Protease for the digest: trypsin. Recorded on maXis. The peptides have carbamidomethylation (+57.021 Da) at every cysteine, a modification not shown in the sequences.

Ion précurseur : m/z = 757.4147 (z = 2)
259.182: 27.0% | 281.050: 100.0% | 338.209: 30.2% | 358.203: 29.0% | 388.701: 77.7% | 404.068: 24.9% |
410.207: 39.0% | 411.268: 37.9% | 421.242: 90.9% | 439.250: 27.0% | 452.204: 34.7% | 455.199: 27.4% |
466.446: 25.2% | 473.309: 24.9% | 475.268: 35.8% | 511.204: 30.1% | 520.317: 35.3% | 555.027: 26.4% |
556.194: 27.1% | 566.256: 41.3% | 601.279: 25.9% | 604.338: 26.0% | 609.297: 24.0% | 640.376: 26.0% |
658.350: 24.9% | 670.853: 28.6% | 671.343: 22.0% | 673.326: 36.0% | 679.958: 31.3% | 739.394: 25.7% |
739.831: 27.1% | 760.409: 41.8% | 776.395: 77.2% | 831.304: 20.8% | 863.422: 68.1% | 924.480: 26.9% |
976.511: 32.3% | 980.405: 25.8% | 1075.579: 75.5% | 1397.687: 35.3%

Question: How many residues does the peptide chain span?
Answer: 13 amino acid residues.

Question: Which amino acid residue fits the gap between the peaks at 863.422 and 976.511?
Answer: The step is 113.089; leucine or isoleucine (L/I) has residue mass 113.084 and matches it.

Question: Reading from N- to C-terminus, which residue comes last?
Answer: That is arginine (R).

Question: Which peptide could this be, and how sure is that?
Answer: (pyro)-QLITVLSPLEFDR
How sure: secure, 99%

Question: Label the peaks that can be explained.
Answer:
mz,ion
338.209,b3
388.701,y6^2
421.242,b4-H2O
520.317,b5-H2O
566.256,y4
776.395,y6
863.422,y7
976.511,y8
1075.579,y9

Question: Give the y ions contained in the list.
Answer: y4, y6, y7, y8 and y9.

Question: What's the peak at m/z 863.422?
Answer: For m/z 863.422, the assignment is y7: the last 7 residues (SPLEFDR), charge 1+.